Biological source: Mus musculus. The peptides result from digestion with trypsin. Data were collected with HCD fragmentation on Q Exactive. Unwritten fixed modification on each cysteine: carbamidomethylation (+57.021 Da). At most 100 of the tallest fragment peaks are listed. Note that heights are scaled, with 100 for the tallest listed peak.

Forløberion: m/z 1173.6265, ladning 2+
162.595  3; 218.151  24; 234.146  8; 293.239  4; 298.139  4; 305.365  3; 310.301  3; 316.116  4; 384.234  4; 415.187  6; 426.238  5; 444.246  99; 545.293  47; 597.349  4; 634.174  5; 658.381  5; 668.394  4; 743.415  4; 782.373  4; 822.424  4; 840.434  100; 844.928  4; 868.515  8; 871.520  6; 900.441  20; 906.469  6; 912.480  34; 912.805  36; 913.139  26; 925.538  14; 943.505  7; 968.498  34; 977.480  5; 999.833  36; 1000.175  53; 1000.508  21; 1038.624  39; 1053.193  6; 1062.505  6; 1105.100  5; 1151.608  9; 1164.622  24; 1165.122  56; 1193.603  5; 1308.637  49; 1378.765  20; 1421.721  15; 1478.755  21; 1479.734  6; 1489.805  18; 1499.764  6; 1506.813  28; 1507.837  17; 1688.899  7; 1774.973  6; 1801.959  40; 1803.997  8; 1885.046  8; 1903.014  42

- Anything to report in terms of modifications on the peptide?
  Yes, namely deamidation on Q21.

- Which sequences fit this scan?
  {"NLRVNAGDQPGADLGPLITPQ[Deamidated]AK": "confident"}

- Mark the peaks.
  218.151 (y2+ +AK), 444.246 (y4+ +PQ[Deamidated]), 545.293 (y5+ +T), 658.381 (y6+ +I), 868.515 (y8+ +PL), 925.538 (y9+ +G), 1038.624 (y10+ +L), 1378.765 (y14+), 1506.813 (y15+ +Q), 384.234 (b3+ +NLR), 597.349 (b5+ +VN), 668.394 (b6+ +A), 840.434 (b8+ +GD), 968.498 (b9+ +Q), 1193.603 (b12+ +PGA), 1308.637 (b13+ +D), 1421.721 (b14+ +L), 1478.755 (b15+ +G), 1688.899 (b17+ +PL), 1801.959 (b18+ +I), 1903.014 (b19+ +T), 426.238 (y4-H2O+), 1489.805 (y15-NH3+), 822.424 (b8-H2O+), 943.505 (b19-NH3++), 1164.622 (p-H2O++), 1165.122 (p-NH3++), 298.139 (PQ[Deamidated]A internal)

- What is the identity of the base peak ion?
  The identity of the m/z 840.434 peak is b8+: the first 8 residues (NLRVNAGD), charge 1+.